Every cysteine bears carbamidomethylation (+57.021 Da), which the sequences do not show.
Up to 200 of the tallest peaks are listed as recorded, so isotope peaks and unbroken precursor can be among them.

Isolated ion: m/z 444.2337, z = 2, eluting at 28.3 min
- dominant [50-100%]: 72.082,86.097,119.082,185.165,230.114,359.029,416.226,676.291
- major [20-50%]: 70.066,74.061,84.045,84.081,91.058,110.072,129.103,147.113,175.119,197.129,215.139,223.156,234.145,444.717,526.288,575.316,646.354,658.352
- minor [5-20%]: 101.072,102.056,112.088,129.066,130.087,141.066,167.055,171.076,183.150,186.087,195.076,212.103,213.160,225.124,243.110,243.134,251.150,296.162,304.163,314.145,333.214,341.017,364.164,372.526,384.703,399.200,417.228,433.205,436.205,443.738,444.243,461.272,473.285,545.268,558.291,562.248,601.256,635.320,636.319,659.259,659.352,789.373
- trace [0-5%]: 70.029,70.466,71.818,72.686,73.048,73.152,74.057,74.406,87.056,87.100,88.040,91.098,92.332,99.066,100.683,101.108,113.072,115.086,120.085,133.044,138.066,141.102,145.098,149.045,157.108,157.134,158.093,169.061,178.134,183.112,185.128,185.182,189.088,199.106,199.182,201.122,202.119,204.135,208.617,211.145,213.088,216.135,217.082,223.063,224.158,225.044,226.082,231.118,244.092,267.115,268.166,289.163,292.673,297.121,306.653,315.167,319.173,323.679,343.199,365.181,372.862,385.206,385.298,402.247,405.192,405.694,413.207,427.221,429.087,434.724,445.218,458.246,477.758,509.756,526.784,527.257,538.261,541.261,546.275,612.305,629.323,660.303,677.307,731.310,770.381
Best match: TQIEPGSR (98%)
Mods: none | Elemental formula: C36H62N12O14 | Theoretical neutral mass: 886.4508 Da | Mass error: +2.3 ppm | Backbone bonds with an ion: 5 of 7 | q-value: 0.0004 | Source protein: Peptidyl-tRNA hydrolase 2, mitochondrial (Ptrh2, Q8R2Y8) | Position in protein: 151-158 | Organism: Mus musculus | Precursor neutral mass: 886.453 Da | Order not fixed by the main ion series: T1-Q2, G6-S7
Ion assignments: y1 (175.12); y3 (319.17); y4 (416.23); y4++ (208.62); y5 (545.27); y6 (658.35); b2 (230.11); b3 (343.20); y1-H2O (157.11); y1-NH3 (158.09); y4-NH3 (399.20); y5-H2O (527.26); y7-H2O++ (384.70); b2-H2O (212.10); b2-NH3 (213.09); a1 (74.06); a2 (202.12); P immonium (70.07); E-H2O immonium (84.05); L/I immonium (86.10); Q immonium (101.07); E immonium (102.06); R-NH3 immonium (112.09); L/I immonium M+1 (87.10); b2 M+1 (231.12); y7-H2O++ M+1 (385.21); y4 M+1 (417.23); y5 M+1 (546.28); y6 M+1 (659.35)

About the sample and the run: The material is from Mus musculus. The protein sample was treated with trypsin for digestion. Peptides were fragmented with HCD and the spectra were recorded on Q Exactive.